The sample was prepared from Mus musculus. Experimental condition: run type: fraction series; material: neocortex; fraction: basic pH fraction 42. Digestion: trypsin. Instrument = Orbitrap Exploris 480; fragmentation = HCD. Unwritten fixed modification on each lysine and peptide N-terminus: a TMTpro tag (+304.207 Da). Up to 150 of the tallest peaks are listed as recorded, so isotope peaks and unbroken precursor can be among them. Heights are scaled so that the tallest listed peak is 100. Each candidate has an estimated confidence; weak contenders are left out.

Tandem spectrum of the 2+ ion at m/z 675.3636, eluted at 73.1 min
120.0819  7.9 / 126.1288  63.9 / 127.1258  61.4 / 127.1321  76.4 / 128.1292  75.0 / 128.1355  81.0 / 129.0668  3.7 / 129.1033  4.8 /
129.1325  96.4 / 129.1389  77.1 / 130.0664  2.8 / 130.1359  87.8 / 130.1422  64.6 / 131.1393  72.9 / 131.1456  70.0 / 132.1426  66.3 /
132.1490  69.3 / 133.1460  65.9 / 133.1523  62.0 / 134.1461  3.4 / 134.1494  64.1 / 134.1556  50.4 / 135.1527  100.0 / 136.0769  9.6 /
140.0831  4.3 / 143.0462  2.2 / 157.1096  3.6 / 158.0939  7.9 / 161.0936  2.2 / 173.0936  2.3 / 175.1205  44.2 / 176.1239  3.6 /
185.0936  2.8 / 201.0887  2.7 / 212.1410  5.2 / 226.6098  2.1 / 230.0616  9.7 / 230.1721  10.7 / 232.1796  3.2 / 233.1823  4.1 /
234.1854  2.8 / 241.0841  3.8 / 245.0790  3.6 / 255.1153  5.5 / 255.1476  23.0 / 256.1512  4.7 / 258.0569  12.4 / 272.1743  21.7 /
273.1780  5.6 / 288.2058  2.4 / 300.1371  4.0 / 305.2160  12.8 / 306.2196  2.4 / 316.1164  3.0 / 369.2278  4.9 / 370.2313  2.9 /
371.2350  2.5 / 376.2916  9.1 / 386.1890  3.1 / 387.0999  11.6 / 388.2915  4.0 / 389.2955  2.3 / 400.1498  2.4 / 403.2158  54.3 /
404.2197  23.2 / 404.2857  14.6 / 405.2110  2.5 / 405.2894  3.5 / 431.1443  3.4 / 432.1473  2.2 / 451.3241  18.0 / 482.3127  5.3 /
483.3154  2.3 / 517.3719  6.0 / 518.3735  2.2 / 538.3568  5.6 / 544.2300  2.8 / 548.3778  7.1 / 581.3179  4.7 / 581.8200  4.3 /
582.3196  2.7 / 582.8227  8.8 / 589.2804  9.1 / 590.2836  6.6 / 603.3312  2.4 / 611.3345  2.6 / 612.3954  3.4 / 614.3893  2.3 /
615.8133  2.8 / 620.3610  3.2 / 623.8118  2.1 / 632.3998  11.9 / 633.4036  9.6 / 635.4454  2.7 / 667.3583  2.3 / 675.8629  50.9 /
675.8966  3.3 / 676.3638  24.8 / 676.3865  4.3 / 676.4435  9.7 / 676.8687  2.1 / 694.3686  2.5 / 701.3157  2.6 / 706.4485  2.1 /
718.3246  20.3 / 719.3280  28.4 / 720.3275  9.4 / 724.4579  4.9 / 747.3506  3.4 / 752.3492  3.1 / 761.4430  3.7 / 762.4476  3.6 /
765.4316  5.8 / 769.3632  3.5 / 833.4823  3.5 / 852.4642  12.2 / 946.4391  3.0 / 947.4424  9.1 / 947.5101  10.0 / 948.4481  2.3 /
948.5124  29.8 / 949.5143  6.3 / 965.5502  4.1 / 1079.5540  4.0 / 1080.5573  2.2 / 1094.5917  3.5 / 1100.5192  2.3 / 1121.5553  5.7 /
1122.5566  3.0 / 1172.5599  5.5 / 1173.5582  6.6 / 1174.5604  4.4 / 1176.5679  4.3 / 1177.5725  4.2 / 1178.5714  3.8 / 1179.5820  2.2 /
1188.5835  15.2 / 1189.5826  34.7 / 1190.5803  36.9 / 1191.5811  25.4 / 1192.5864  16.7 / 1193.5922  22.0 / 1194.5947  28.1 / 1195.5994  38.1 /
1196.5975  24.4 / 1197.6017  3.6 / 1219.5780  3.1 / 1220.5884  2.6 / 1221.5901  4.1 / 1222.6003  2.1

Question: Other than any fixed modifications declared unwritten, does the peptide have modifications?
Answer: The answer is no.

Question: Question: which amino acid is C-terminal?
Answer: Arginine [R].

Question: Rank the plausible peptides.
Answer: VLDEADMPR - 0.99

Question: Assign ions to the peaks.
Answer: 126.13 (reporter), 127.13 (reporter), 127.13 (reporter), 128.13 (reporter), 128.14 (reporter), 129.13 (reporter), 129.14 (reporter), 130.14 (reporter), 130.14 (reporter), 131.14 (reporter), 131.15 (reporter), 132.14 (reporter), 132.15 (reporter), 133.15 (reporter), 133.15 (reporter), 134.15 (reporter), 134.15 (reporter), 134.16 (reporter), 135.15 (reporter), 157.11 (y1-H2O), 158.09 (y1-NH3), 175.12 (y1), 176.12 (y1 iso1), 255.15 (y2-NH3), 256.15 (y2-NH3 iso1), 272.17 (y2), 273.18 (y2 iso1), 305.22 (whole tag), 306.22 (whole tag iso1), 316.12 (internal-DEA), 376.29 (a1), 386.19 (y3-NH3), 403.22 (y3), 404.22 (y3 iso1), 404.29 (b1), 405.29 (b1 iso1), 431.14 (internal-DEAD), 517.37 (b2), 518.37 (b2 iso1), 589.28 (y5), 590.28 (y5 iso1), 614.39 (b3-H2O), 632.40 (b3), 633.40 (b3 iso1), 718.32 (y6), 761.44 (b4), 762.45 (b4 iso1), 946.44 (y8), 947.51 (b6)

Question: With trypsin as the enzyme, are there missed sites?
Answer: No.

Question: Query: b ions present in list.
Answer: b1, b2, b3, b4 and b6.

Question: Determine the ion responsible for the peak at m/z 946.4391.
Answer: m/z: 946.4391 | Ion: y8 | Description: the last 8 residues (LDEADMPR), charge 1+